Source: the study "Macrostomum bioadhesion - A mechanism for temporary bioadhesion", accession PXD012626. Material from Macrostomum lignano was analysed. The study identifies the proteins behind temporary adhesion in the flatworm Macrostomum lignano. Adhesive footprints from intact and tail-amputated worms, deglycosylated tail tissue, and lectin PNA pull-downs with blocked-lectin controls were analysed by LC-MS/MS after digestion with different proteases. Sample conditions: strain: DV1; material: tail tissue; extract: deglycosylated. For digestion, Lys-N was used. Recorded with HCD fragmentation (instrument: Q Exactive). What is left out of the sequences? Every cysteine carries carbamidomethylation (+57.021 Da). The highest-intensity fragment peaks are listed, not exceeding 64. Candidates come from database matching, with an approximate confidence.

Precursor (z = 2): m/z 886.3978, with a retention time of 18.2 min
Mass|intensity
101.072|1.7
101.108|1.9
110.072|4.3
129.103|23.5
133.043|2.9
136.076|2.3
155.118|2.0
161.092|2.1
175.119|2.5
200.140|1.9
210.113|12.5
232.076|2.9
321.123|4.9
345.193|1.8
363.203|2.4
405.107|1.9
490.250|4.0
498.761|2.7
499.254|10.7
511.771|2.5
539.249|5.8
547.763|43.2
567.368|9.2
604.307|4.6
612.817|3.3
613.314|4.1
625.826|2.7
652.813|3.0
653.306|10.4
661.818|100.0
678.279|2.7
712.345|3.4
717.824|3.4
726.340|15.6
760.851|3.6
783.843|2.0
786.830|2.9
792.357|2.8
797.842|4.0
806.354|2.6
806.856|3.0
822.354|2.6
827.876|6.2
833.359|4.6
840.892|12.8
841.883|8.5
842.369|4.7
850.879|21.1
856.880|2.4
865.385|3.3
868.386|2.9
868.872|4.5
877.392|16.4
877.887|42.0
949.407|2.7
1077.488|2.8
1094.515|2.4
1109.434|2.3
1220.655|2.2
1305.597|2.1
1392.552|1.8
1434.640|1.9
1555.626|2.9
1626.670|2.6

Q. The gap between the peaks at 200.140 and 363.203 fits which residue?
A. Taking the difference yields 163.063, in agreement with tyrosine (Y), residue mass 163.063.

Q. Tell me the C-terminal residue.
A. That is alanine (A).

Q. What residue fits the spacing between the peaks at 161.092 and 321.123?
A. For a gap of 160.031, the match is cysteine (C) with carbamidomethylation, with residue mass 160.031.

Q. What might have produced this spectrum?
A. KAYGSRCRDIDECAA 0.99

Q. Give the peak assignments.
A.
101.108  a1
133.043  imm. C(cam)
136.076  imm. Y
161.092  y2
200.140  b2
232.076  int. CA
321.123  y3
345.193  b3-H2O
363.203  b3
405.107  int. DEC
490.250  b8++
539.249  b9-NH3++
547.763  b9++
604.307  b10++
652.813  b11-H2O++
653.306  b11-NH3++
661.818  b11++
678.279  y6
717.824  b12-NH3++
726.340  b12++
786.830  y13++
797.842  b13-NH3++
806.354  b13++
806.856  b13++ M+1
822.354  y14++
833.359  b14-NH3++
841.883  b14++
877.392  prec-H2O++
877.887  prec-NH3++
949.407  y8
1077.488  b9-NH3
1094.515  b9
1109.434  y9
1305.597  b11-NH3
1392.552  y12-NH3
1434.640  b12-NH3
1555.626  y13-NH3
1626.670  y14-NH3

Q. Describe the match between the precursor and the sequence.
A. By calculation the m/z is 886.3962, which means an error of +1.9 ppm.